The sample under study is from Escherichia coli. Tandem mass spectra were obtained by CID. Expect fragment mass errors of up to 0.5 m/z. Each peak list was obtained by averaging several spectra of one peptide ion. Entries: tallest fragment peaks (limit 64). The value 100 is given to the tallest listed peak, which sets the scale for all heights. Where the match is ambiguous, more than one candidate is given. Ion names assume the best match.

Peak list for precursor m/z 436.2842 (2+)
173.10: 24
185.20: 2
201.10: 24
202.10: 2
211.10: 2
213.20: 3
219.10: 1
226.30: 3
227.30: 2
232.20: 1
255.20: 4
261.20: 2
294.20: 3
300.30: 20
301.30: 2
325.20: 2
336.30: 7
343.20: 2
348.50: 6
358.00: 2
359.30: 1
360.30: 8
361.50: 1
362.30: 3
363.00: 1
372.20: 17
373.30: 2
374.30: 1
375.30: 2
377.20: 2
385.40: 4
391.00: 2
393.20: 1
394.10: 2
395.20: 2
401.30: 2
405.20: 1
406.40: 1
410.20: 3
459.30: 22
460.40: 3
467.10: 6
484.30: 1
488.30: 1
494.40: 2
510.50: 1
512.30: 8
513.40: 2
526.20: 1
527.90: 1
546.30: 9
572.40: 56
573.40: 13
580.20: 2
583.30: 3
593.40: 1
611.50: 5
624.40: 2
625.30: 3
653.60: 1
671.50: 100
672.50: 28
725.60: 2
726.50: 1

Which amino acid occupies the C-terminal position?
Lysine, K.

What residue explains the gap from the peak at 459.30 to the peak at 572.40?
For a gap of 113.10, the match is leucine or isoleucine (L/I), with residue mass 113.08.

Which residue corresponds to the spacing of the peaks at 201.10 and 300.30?
Delta = 99.20; match: valine (V) (residue mass 99.07).

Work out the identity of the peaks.
261.20	y2 +NK
360.30	y3 +V
459.30	y4 +V
572.40	y5 +I
671.50	y6 +V
336.30	y6 2+
201.10	b2 +SL
300.30	b3 +V
512.30	b5 +IV
611.50	b6 +V
173.10	a2
460.40	y4 isotope
513.40	b5 isotope
573.40	y5 isotope
672.50	y6 isotope

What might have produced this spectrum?
1) SLVIVVNK (99%)

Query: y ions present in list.
y2, y3, y4, y5 and y6.

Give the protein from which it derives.
GTPase Der (der, P0A6P5), residues 315 to 322.